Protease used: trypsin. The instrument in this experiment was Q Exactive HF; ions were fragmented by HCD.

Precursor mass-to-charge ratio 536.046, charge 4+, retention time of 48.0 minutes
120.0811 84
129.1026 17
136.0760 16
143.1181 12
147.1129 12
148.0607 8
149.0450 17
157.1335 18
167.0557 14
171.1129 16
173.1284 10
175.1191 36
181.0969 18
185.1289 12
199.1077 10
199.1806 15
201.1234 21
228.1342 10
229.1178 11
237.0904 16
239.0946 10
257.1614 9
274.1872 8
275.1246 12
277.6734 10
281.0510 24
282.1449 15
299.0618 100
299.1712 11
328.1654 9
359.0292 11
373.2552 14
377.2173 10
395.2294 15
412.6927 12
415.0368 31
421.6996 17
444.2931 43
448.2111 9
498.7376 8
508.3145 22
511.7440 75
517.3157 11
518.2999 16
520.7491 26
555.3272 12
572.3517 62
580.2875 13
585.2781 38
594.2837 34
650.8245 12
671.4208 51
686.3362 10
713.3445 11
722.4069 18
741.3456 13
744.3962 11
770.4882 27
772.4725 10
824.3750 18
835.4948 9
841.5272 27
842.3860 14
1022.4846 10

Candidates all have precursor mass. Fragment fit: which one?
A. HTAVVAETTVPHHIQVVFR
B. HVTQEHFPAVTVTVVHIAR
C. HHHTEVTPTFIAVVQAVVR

C: HHHTEVTPTFIAVVQAVVR. The counts of b and y ions that match are 2 for A, 1 for B and 15 for C.

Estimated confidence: very strong, 99%
Marked peaks: 120.08 [imm. F] | 143.12 [internal AV-CO] | 157.13 [internal IA-CO] | 171.11 [internal AV] | 173.13 [internal VT-CO] | 175.12 [y1] | 181.10 [internal TP-H2O] | 185.13 [internal IA] | 199.11 [internal TP] | 201.12 [internal VT] | 228.13 [internal VQ] | 229.12 [internal EV] | 257.16 [y2-NH3] | 274.19 [y2] | 275.12 [b2] | 299.17 [internal VQA] | 373.26 [y3] | 412.69 [b7-H2O++] | 421.70 [b7++] | 444.29 [y4] | 511.74 [b9-H2O++] | 520.75 [b9++] | 555.33 [y5-NH3] | 572.35 [y5] | 585.28 [b10-H2O++] | 594.28 [b10++] | 650.82 [b11++] | 671.42 [y6] | 713.34 [a6] | 741.35 [b6] | 770.49 [y7] | 824.38 [b7-H2O] | 841.53 [y8] | 842.39 [b7] | 1022.48 [b9-H2O]